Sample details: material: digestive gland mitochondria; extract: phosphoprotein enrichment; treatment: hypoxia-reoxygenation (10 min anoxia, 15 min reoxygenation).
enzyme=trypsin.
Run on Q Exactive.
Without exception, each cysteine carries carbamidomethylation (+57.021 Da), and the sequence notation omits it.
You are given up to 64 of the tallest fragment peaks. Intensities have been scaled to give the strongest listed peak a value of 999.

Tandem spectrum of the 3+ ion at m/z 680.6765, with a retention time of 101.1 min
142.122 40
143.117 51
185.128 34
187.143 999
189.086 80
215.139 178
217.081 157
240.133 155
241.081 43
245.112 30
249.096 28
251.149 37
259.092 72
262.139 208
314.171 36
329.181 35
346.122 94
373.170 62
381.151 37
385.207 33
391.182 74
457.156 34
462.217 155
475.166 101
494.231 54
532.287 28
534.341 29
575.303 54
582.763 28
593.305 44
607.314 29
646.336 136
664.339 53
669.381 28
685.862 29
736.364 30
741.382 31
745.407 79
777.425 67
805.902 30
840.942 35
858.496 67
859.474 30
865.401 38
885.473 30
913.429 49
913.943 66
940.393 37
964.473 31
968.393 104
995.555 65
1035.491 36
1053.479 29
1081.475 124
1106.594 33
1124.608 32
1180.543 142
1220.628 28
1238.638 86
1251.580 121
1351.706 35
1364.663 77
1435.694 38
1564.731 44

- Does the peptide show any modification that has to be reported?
  Nope.

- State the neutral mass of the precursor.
  Applying (m/z − 1.00728) × 3 yields 2039.008 Da.

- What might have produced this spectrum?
  TLSEEEIDQHLVAIAEKD
Certainty: 99%

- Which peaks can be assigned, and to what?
  AI internal: 185.128
a2: 187.143
SE-CO internal: 189.086
b2: 215.139
SE internal: 217.081
EE-H2O internal: 241.081
y2-NH3: 245.112
HL internal: 251.149
EE internal: 259.092
y2: 262.139
IAE internal: 314.171
AEK internal: 329.181
SEE internal: 346.122
y3-H2O: 373.170
DQH internal: 381.151
AIAE internal: 385.207
y3: 391.182
y4: 462.217
SEEE internal: 475.166
IDQH internal: 494.231
y5: 575.303
b10-H2O++: 582.763
y6: 646.336
y7: 745.407
y8: 858.496
y16++: 913.429
y9: 995.555
y10-NH3: 1106.594
y11-H2O: 1220.628
y11: 1238.638
y12: 1351.706

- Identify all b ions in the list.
  b2.